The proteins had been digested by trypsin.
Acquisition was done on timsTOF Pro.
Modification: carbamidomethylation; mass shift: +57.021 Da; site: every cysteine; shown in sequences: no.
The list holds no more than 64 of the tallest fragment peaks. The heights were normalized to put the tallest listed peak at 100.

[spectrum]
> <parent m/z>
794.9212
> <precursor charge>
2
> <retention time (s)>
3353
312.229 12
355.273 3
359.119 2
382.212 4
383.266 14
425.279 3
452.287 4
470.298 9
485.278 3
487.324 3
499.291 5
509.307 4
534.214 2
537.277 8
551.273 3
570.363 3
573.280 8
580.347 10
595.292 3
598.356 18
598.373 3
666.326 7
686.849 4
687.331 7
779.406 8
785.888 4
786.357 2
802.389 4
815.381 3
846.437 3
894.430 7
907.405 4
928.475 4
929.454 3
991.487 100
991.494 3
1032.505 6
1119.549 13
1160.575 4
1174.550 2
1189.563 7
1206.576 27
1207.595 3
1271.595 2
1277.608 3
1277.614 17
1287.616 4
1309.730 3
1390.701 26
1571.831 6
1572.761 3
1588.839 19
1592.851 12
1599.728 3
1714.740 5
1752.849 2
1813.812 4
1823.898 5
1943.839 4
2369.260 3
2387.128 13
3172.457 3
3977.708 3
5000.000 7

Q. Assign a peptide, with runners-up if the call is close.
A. VVLASQPDLESGFAR 0.99

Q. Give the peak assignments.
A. 537.277 y5+ | 666.326 y6+ | 779.406 y7+ | 894.430 y8+ | 991.487 y9+ | 1119.549 y10+ | 1206.576 y11+ | 1277.614 y12+ | 1390.701 y13+ | 312.229 b3+ | 383.266 b4+ | 470.298 b5+ | 598.356 b6+ | 551.273 y10-H2O++ | 686.849 y13-H2O++ | 452.287 b5-H2O+ | 580.347 b6-H2O+ | 355.273 a4+ | 570.363 a6+ | 1588.839 precursor+

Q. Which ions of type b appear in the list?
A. b3, b4, b5 and b6.